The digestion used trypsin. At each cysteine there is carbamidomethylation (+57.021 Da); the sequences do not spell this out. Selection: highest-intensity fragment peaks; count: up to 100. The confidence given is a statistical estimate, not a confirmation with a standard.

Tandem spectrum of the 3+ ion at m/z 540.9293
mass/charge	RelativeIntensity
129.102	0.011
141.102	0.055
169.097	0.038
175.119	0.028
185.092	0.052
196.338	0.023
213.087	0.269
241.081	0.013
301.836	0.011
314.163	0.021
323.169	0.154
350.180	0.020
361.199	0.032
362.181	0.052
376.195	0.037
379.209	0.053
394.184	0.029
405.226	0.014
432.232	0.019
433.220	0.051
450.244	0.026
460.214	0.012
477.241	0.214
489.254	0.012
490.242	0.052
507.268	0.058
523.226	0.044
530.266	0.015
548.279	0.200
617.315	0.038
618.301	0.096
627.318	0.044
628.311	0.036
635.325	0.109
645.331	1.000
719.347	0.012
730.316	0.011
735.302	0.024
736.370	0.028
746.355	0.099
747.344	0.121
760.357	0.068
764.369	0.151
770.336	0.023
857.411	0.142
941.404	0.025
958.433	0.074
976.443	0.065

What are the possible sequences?
QLHAGQEPDPATNSR, 99%

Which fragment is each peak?
| m/z | ion |
|---|---|
| 175.119 | y1 +R |
| 376.195 | y3 +NS |
| 477.241 | y4 +T |
| 548.279 | y5 +A |
| 645.331 | y6 +P |
| 323.169 | y6++ |
| 760.357 | y7 +D |
| 857.411 | y8 +P |
| 379.209 | b3 +QLH |
| 450.244 | b4 +A |
| 507.268 | b5 +G |
| 635.325 | b6 +Q |
| 764.369 | b7 +E |
| 976.443 | b9 +PD |
| 460.214 | y4-NH3 |
| 530.266 | y5-H2O |
| 627.318 | y6-H2O |
| 628.311 | y6-NH3 |
| 314.163 | y6-H2O++ |
| 361.199 | b3-H2O |
| 362.181 | b3-NH3 |
| 432.232 | b4-H2O |
| 433.220 | b4-NH3 |
| 489.254 | b5-H2O |
| 490.242 | b5-NH3 |
| 617.315 | b6-H2O |
| 618.301 | b6-NH3 |
| 746.355 | b7-H2O |
| 747.344 | b7-NH3 |
| 958.433 | b9-H2O |
| 736.370 | a7 |
| 141.102 | internal PA-CO |
| 169.097 | internal PA |
| 185.092 | internal PD-CO |
| 213.087 | internal PD |
| 394.184 | internal HAGQ |